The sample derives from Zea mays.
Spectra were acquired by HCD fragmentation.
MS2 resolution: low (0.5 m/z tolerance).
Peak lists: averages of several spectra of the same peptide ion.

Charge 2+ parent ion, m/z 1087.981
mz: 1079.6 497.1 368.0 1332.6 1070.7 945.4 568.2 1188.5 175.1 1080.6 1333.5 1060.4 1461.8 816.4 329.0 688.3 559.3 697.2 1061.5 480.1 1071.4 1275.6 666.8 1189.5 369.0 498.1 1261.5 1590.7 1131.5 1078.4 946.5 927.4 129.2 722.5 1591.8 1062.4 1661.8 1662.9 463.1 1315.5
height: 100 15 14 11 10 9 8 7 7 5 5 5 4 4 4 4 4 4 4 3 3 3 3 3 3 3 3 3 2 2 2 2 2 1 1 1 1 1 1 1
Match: QQQEAEEGSGADEQEQQKR
Match probability: 0.99
Competing matches: none in contention
PTMs: none
Chemical formula: C84H135N29O39
Calculated monoisotopic mass: 2173.9472 Da
Intensity explained: 48%
Cleavages seen: 12 of 18
Residues the ladder does not order: Q1-A5, Q16-K18
Peaks accounted for:
497.1	b4-NH3
368.0	b3-NH3
1332.6	y12
945.4	y7
568.2	b5-NH3
1188.5	y10
175.1	y1
1333.5	y12 iso1
1060.4	y8
1461.8	y13
816.4	y6
688.3	y5
559.3	y4
697.2	b6-NH3
1061.5	y8 iso1
1275.6	y11
666.8	y12 2+
1189.5	y10 iso1
369.0	b3-NH3 iso1
498.1	b4-NH3 iso1
1590.7	y14
1131.5	y9
946.5	y7 iso1
927.4	y7-H2O
1591.8	y14 iso1
1315.5	y12-NH3